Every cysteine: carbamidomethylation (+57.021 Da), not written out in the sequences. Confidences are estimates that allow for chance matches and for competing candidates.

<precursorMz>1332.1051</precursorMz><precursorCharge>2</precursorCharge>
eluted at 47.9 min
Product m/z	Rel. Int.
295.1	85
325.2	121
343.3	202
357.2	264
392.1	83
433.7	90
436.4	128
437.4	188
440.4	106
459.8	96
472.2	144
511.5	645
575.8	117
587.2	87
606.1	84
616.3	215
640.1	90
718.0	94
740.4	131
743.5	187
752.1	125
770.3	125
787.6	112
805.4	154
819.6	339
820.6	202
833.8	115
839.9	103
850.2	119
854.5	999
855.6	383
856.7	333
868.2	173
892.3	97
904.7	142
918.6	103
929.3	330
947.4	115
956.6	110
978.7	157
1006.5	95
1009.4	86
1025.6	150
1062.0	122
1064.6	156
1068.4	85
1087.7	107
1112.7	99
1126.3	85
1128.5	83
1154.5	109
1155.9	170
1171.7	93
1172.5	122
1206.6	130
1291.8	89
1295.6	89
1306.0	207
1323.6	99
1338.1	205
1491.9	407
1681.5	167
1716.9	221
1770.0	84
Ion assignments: {"343.3": "y3", "511.5": "y5", "740.4": "y7", "1025.6": "y10", "1491.9": "y15", "1716.9": "y17", "947.4": "b10", "1172.5": "b12", "325.2": "y3-H2O", "929.3": "b10-H2O", "1154.5": "b12-H2O"}
Rank 1: SEDPDGMAGSPQPGPSQGEVQTPAAPR
Confidence: 90%
Mods: none
Calculated mass: 2662.1929 Da
Bonds covered: 6 of 26
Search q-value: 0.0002
Observed mass: 2662.196 Da
Order taken from the database: S1-S10, P11-Q12, P13-Q17, G18-V20, Q21-T22, P23-A24, A25-R27

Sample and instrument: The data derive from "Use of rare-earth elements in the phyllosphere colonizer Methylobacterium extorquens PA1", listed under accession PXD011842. Source species: Methylorubrum extorquens PA1. Sample conditions: strain: PA1; material: bacterial cells. Protease for the digest: trypsin. MS instrument: Orbitrap Fusion | fragmentation: HCD. Expect fragment mass errors of up to 0.5 m/z.